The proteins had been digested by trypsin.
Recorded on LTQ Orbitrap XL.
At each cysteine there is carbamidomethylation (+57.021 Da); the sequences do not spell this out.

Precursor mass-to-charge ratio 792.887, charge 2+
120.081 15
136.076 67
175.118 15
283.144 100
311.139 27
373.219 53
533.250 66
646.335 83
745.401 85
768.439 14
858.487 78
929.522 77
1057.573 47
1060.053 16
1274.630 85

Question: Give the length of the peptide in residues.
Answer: Length: 13 residues.

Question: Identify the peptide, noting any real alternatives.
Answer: YFGCQALVLCPTR [high]; YFGCQALVICPTR [very low]

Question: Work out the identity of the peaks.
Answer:
y1+: 175.118
y3+: 373.219
y4+: 533.250
y5+: 646.335
y6+: 745.401
y7+: 858.487
y8+: 929.522
y9+: 1057.573
y11+: 1274.630
b2+: 311.139
a2+: 283.144
imm(F): 120.081
imm(Y): 136.076